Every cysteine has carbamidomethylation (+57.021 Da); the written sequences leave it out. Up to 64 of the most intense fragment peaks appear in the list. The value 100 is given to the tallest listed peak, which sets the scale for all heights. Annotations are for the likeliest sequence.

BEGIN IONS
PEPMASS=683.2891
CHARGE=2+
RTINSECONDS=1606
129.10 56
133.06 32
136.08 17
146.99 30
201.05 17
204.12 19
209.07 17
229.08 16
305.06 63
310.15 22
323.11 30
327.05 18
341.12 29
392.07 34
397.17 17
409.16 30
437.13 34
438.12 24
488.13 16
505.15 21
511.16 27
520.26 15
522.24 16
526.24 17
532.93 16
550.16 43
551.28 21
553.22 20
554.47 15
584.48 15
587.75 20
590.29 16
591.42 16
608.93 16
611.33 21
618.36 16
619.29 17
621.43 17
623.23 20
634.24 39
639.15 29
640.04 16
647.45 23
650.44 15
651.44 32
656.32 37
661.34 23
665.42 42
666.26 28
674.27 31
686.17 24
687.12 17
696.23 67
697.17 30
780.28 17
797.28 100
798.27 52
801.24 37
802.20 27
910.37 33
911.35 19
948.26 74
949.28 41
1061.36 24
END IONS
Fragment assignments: y8 (948.26); b3 (305.06); y1-H2O (129.10); y8 isotope (949.28); y7 (801.24); parent-H2O^2+ (674.27); y3-H2O (323.11); y1 (146.99); y3 (341.12); y9 (1061.36); y6 (686.17); y10^2+ (611.33); y2 (204.12); y5 (526.24)
Proposed peptide: SGCIFDCGQHGK - 99%
Modified residues: only the fixed ones | Explained intensity: 28%

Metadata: Material from Exaiptasia diaphana was analysed. Sample conditions: material: host tissue fraction (symbionts removed). Digest: trypsin. Spectra were recorded on Orbitrap Fusion Lumos using HCD fragmentation. Fragment m/z values are accurate only to about 0.5.